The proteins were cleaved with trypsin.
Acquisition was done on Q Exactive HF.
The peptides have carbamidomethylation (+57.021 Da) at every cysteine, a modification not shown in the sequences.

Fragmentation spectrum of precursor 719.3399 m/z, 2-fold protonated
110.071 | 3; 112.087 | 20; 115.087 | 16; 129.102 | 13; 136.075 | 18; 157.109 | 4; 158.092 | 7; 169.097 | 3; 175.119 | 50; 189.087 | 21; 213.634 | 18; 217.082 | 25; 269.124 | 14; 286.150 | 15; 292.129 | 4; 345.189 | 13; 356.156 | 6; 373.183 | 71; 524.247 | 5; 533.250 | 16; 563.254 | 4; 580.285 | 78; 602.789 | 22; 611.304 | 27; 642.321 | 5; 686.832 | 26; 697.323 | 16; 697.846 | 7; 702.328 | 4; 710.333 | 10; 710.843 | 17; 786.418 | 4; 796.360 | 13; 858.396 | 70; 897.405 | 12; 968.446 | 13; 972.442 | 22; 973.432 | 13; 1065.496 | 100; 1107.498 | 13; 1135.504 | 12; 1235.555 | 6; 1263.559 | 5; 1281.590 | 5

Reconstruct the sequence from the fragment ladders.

The precursor m/z of 719.3399 at charge 2+ translates to a neutral mass of 1436.665 Da.

y ladder as read from the C-terminus, with water plus a proton (19.018) as the base:
y1 175.119: +156.101 = R
y? 580.285: +405.166 = an unassigned stretch
y? 796.360: +216.075 = a gap that may be D + T, or E + S (this step gives no order)
y? 897.405: +101.045 = T
y? 968.446: +71.041 = A
y? 1065.496: +97.050 = P
Last y ion to MH+: 372.18 = perhaps W + W

b ladder (N-terminus first), start = proton (1.007):
b2 217.082: +216.075 = a gap that may be D + T, or E + S (this step gives no order)
b3 373.183: +156.101 = R
b? 642.321: +269.138 = an unassigned stretch
b? 858.396: +216.075 = a gap that may be D + T, or E + S (this step gives no order)
b? 972.442: +114.046 = N
b? 1135.504: +163.062 = Y
b? 1263.559: +128.055 = Q
Taking water and the last b ion from MH+ leaves 156.10 = R

From these steps alone: <216.075>RPAT<216.075>NYQR.

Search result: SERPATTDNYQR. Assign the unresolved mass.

SE weighs 216.075, for the gap of 216.075.
TD weighs 216.075, for the gap of 216.075.
The whole peptide comes to 1436.664 Da, against 1436.665 measured.

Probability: 99%
Annotated peaks:
112.087,imm. R-NH3
136.075,imm. Y
157.109,y_1-H2O+
158.092,y_1-NH3+
169.097,int. PA
175.119,y_1+
189.087,a_2+
217.082,b_2+
286.150,y_2-NH3+
292.129,int. YQ
345.189,a_3+
356.156,b_3-NH3+
373.183,b_3+
524.247,b_5-NH3+
533.250,y_9++
563.254,y_4-NH3+
580.285,y_4+
602.789,y_10-NH3++
611.304,y_10++
642.321,b_6+
710.333,p-H2O++
796.360,y_6+
858.396,b_8+
897.405,y_7+
968.446,y_8+
972.442,b_9+
1065.496,y_9+
1135.504,b_10+
1263.559,b_11+